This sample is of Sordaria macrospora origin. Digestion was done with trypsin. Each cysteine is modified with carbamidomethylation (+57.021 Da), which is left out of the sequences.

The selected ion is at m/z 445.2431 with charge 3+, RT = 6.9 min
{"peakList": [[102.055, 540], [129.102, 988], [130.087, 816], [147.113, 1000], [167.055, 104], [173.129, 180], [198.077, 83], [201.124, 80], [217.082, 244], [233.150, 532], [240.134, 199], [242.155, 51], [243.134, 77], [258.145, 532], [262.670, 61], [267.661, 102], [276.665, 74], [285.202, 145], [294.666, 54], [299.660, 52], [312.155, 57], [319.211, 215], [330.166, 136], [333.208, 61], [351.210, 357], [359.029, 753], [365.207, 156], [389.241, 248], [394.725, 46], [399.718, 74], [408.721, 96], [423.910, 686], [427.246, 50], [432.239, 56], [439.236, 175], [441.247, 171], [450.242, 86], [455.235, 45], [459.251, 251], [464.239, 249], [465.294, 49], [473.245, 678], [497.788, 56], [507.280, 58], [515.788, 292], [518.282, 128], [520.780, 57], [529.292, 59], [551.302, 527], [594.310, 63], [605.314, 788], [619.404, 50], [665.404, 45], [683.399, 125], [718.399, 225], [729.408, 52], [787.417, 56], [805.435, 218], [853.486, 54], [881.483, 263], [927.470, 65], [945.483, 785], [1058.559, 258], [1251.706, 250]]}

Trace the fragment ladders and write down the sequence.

The neutral mass of the precursor (m/z 445.2431, 3+) is 1332.707 Da.

y ions: C-terminus first, starting mass water plus a proton (19.018):
y1 147.113: +128.095 = K
y3 389.241: +242.128 = a gap that may be E + L/I, or K + N (this step gives no order)
y4 518.282: +129.041 = E
y5 605.314: +87.032 = S
y6 718.399: +113.085 = L/I
y7 805.435: +87.036 = S
Intact peptide (MH+) less the final y ion: 528.28 = a gap, left open

In the b series, reading runs from the N-terminus and begins at a proton (1.007):
b2 285.202: +284.195 = a gap that may be K + R (this step gives no order)
b4 529.292: +244.090 = a gap that may be M(+15.99) + P (this step gives no order)
b6 729.408: +200.116 = a gap that may be L/I + S, or T + V (this step gives no order)
b8 945.483: +216.075 = a gap that may be D + T, or E + S (this step gives no order)
b9 1058.559: +113.076 = L/I
Spacing between the final b ion and MH+ minus water: 257.15 = a gap that may be E + K, or R + T (this step gives no order)

Given the precursor mass, the b ion at 1058.559 and the y ion at 147.113 break bonds that are 129.05 apart: E

Sequence with mass gaps: <gap 284.195><gap 244.090>SLSELEK. I and L are not distinguished.

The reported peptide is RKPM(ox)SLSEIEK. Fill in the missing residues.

The gap of 284.195 is RK, calculated 284.196.
The gap of 244.090 is PM(ox), calculated 244.088.
Peptide mass: 1332.707 Da (calculated).

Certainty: 99%
What each peak is:
102.055,immonium E
129.102,y1-H2O
130.087,y1-NH3
147.113,y1
173.129,int SL-CO
201.124,int SL
217.082,int SE
243.134,int EI
258.145,y2-H2O
285.202,b2
299.660,b5-H2O 2+
312.155,int LSE-H2O
330.166,int LSE
365.207,b6 2+
389.241,y3
399.718,b7-H2O 2+
408.721,b7 2+
423.910,precursor-CH4SO 3+
439.236,precursor-H2O 3+
464.239,b8-H2O 2+
465.294,b4-CH4SO
473.245,b8 2+
518.282,y4
520.780,b9-H2O 2+
529.292,b4
594.310,b10 2+
605.314,y5
718.399,y6
729.408,b6
787.417,y7-H2O
805.435,y7
881.483,b8-CH4SO
927.470,b8-H2O
945.483,b8
1058.559,b9